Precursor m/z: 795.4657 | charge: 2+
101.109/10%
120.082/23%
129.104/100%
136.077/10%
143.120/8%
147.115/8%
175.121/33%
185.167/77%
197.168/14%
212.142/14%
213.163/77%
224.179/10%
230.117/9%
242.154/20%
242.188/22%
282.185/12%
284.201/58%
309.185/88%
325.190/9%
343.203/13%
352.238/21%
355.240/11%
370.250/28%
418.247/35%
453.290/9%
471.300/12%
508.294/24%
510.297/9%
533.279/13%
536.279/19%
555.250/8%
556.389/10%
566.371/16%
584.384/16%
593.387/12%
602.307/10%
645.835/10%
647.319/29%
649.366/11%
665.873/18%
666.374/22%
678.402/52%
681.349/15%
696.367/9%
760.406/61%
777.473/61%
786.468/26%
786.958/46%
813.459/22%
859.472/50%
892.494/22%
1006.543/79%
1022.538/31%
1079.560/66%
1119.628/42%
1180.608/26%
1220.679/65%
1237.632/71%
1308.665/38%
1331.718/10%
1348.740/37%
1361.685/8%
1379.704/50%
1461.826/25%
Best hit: KLQTINDVGLGYIR, 0.99
Elemental formula: C71H120N20O21
Theoretical neutral mass: 1588.8937 Da
Precursor mass error: +14.6 ppm
Intensity explained: 40%
Cleavages seen: 10 of 13
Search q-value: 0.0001
Neutral mass: 1588.917 Da
Residues the ladder does not order: G9-L10, G11-I13
Peaks accounted for:
101.109/10% a1
120.082/23% n/a
129.104/100% n/a
136.077/10% imm. Y
143.120/8% n/a
147.115/8% n/a
175.121/33% y1
185.167/77% n/a
197.168/14% n/a
212.142/14% n/a
213.163/77% n/a
224.179/10% b2-H2O
230.117/9% n/a
242.154/20% n/a
242.188/22% b2
282.185/12% n/a
284.201/58% n/a
309.185/88% n/a
325.190/9% int. LQT-H2O
343.203/13% int. LQT
352.238/21% b3-H2O
355.240/11% n/a
370.250/28% b3
418.247/35% n/a
453.290/9% b4-H2O
471.300/12% b4
508.294/24% y4
510.297/9% n/a
533.279/13% n/a
536.279/19% n/a
555.250/8% n/a
556.389/10% a5
566.371/16% b5-H2O
584.384/16% b5
593.387/12% n/a
602.307/10% n/a
645.835/10% n/a
647.319/29% n/a
649.366/11% n/a
665.873/18% y12-H2O^2
666.374/22% y12-H2O^2 M+1
678.402/52% y6
681.349/15% n/a
696.367/9% n/a
760.406/61% n/a
777.473/61% y7
786.468/26% n/a
786.958/46% prec-NH3^2
813.459/22% b7
859.472/50% n/a
892.494/22% y8
1006.543/79% y9
1022.538/31% n/a
1079.560/66% n/a
1119.628/42% y10
1180.608/26% n/a
1220.679/65% y11
1237.632/71% n/a
1308.665/38% n/a
1331.718/10% y12-NH3
1348.740/37% y12
1361.685/8% n/a
1379.704/50% n/a
1461.826/25% y13
Probable co-eluting peptide: IVAAGTGYVLNDGSVR [z=2] - 213.163 b2, 284.201 b3, 355.240 b4, 418.247 y4, 533.279 y5, 647.319 y6, 760.406 y7, 859.472 y8, 1022.538 y9, 1079.560 y10, 1180.608 y11, 1237.632 y12, 1308.665 y13, 1379.704 y14

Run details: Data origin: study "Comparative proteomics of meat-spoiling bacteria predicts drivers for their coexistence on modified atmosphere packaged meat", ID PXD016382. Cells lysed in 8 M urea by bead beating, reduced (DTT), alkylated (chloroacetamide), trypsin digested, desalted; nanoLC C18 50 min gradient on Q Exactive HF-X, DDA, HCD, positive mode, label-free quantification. The sample: material: bacterial cells; medium: meat simulation medium; time: exponential growth phase. Peptides were produced with trypsin as the protease. Data were collected with HCD fragmentation on Q Exactive HF-X.